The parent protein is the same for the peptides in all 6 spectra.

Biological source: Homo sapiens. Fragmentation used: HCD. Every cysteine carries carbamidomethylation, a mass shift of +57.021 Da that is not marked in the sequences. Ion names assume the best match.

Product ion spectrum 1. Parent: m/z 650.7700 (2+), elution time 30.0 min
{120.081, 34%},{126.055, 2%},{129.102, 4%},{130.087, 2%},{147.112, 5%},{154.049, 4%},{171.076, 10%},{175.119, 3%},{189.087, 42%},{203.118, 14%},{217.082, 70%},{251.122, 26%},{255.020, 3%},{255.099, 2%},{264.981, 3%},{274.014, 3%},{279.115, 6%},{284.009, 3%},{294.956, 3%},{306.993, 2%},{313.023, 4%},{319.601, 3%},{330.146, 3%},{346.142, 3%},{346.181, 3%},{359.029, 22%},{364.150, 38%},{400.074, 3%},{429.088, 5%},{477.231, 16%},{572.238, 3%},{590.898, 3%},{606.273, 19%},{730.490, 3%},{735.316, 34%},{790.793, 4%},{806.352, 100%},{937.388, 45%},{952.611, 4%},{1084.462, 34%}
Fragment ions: 147.112 (y1 +K), 477.231 (y4 +SNE), 606.273 (y5 +E), 735.316 (y6 +E), 806.352 (y7 +A), 937.388 (y8 +M), 1084.462 (y9 +F), 217.082 (b2 +SE), 364.150 (b3 +F), 129.102 (y1-H2O), 130.087 (y1-NH3), 346.142 (b3-H2O), 189.087 (a2), 251.122 (int(FM-CO)), 279.115 (int(FM)), 120.081 (immonium F)
Interpretation: SEFMAEESNEK
Probability: 0.99

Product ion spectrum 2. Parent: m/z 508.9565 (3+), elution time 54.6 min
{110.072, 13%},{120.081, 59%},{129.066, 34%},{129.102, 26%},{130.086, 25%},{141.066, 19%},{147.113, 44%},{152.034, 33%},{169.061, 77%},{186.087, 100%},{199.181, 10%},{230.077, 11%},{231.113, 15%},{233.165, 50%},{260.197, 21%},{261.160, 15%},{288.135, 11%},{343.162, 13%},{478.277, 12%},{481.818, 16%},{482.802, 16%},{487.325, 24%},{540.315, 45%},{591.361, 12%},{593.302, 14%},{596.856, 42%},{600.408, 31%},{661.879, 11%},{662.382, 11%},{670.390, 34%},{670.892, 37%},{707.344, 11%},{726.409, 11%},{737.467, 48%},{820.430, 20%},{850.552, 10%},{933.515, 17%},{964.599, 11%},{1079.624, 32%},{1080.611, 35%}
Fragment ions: 147.113 (y1 +K), 260.197 (y2 +L), 487.325 (y4 +NL), 600.408 (y5 +I), 737.467 (y6 +H), 850.552 (y7 +L), 964.599 (y8 +N), 482.802 (y8^2), 1079.624 (y9 +D), 540.315 (y9^2), 596.856 (y10^2 +L), 670.390 (y11^2 +F), 186.087 (b2 +GQ), 129.102 (y1-H2O), 130.086 (y1-NH3), 661.879 (y11-NH3^2), 169.061 (b2-NH3), 230.077 (int(DN)), 233.165 (int(FL-CO)), 261.160 (int(FL)), 343.162 (int(LDN)), 478.277 (int(NLHI)), 110.072 (immonium H), 120.081 (immonium F), 662.382 (y11-NH3^2 iso1), 670.892 (y11^2 iso1)
Interpretation: GQFLDNLHINLLK
Probability: 0.99

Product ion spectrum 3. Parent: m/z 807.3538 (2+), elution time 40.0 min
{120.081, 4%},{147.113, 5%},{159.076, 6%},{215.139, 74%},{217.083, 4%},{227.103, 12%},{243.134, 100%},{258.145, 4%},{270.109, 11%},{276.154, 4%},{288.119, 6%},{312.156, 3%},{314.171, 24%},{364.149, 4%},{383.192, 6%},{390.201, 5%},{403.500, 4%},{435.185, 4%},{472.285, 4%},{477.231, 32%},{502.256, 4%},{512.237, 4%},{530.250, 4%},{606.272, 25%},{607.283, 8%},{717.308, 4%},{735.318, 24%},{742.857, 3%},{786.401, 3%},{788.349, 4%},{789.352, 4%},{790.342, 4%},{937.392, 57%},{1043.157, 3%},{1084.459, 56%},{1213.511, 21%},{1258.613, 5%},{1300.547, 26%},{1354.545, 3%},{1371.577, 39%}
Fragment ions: 147.113 (y1 +K), 276.154 (y2 +E), 390.201 (y3 +N), 477.231 (y4 +S), 606.272 (y5 +E), 735.318 (y6 +E), 937.392 (y8 +MA), 1084.459 (y9 +F), 1213.511 (y10 +E), 1300.547 (y11 +S), 1371.577 (y12 +A), 243.134 (b2 +LE), 314.171 (b3 +A), 530.250 (b5 +SE), 258.145 (y2-H2O), 717.308 (y6-H2O), 788.349 (y7-H2O), 1354.545 (y12-NH3), 383.192 (b4-H2O), 512.237 (b5-H2O), 790.342 (b7-H2O), 215.139 (a2), 159.076 (int(AS)), 217.083 (int(SE)), 270.109 (int(EAS-H2O)), 288.119 (int(EAS)), 364.149 (int(SEF)), 435.185 (int(ASEF)), 120.081 (immonium F)
Interpretation: LEASEFMAEESNEK
Probability: 0.99

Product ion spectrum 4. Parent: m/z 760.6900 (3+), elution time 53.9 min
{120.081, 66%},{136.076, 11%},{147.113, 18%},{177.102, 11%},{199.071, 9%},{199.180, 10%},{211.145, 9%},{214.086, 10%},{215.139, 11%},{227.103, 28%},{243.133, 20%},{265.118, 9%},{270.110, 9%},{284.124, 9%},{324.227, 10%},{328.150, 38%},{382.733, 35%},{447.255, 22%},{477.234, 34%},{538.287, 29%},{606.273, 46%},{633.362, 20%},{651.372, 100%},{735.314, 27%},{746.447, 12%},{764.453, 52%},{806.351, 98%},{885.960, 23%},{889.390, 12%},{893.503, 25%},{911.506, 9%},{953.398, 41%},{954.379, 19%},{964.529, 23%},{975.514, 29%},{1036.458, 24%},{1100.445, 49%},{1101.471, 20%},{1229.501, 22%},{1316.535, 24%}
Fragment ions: 147.113 (y1 +K), 477.234 (y4 +SNE), 606.273 (y5 +E), 735.314 (y6 +E), 806.351 (y7 +A), 953.398 (y8 +M(+15.99)), 1100.445 (y9 +F), 1229.501 (y10 +E), 1316.535 (y11 +S), 227.103 (b2 +PE), 328.150 (b3 +T), 538.287 (b5 +PL), 651.372 (b6 +L), 764.453 (b7 +L), 893.503 (b8 +E), 964.529 (b9 +A), 889.390 (y8-CH4SO), 1036.458 (y9-CH4SO), 633.362 (b6-H2O), 746.447 (b7-H2O), 211.145 (int(PL)), 215.139 (int(LE-CO)), 243.133 (int(LE)), 324.227 (int(PLL)), 120.081 (immonium F)
Interpretation: PETPLLLEASEFM(+15.99)AEESNEK
Probability: 0.99

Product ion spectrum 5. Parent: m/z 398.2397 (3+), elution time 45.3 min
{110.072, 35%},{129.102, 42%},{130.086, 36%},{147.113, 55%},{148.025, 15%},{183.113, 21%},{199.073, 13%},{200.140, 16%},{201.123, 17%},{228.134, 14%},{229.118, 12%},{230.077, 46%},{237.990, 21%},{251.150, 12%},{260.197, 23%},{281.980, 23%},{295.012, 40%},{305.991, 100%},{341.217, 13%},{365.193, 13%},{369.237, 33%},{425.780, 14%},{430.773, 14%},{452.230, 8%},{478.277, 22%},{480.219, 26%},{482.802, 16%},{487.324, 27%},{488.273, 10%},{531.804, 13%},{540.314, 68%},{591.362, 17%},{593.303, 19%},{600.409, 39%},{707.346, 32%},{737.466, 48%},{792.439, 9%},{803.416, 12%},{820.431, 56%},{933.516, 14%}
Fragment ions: 147.113 (y1 +K), 260.197 (y2 +L), 487.324 (y4 +NL), 600.409 (y5 +I), 737.466 (y6 +H), 369.237 (y6^2), 425.780 (y7^2 +L), 482.802 (y8^2 +N), 540.314 (y9^2 +D), 229.118 (b2 +LD), 593.303 (b5 +NLH), 820.431 (b7 +IN), 933.516 (b8 +L), 129.102 (y1-H2O), 130.086 (y1-NH3), 531.804 (y9-NH3^2), 201.123 (a2), 792.439 (a7), 200.140 (int(NL-CO)), 228.134 (int(NL)), 230.077 (int(DN)), 251.150 (int(LH)), 341.217 (int(INL)), 365.193 (int(NLH)), 478.277 (int(NLHI)), 480.219 (int(DNLH)), 110.072 (immonium H)
Interpretation: LDNLHINLLK
Probability: 0.99

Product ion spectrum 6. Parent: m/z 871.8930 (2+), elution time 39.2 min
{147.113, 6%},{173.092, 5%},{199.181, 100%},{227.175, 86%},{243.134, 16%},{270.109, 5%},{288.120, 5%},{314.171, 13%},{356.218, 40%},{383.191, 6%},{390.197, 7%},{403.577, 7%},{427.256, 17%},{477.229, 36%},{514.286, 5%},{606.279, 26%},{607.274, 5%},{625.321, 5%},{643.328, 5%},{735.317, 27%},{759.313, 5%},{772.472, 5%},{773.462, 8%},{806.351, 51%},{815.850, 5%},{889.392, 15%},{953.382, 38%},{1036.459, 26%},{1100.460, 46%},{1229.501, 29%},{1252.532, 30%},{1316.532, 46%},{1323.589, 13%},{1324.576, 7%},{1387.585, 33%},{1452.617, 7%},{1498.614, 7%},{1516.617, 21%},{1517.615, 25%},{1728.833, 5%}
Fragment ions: 147.113 (y1 +K), 390.197 (y3 +NE), 477.229 (y4 +S), 606.279 (y5 +E), 735.317 (y6 +E), 806.351 (y7 +A), 953.382 (y8 +M(+15.99)), 1100.460 (y9 +F), 1229.501 (y10 +E), 1316.532 (y11 +S), 1387.585 (y12 +A), 1516.617 (y13 +E), 227.175 (b2 +LL), 356.218 (b3 +E), 427.256 (b4 +A), 514.286 (b5 +S), 643.328 (b6 +E), 889.392 (y8-CH4SO), 1036.459 (y9-CH4SO), 1252.532 (y11-CH4SO), 1452.617 (y13-CH4SO), 1498.614 (y13-H2O), 625.321 (b6-H2O), 199.181 (a2), 243.134 (int(LE)), 270.109 (int(EAS-H2O)), 288.120 (int(EAS)), 314.171 (int(LEA)), 1517.615 (y13 iso1)
Interpretation: LLEASEFM(+15.99)AEESNEK
Probability: 0.99

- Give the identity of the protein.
  UDP-glucose:glycoprotein glucosyltransferase 2 (UGGT2, Q9NYU1).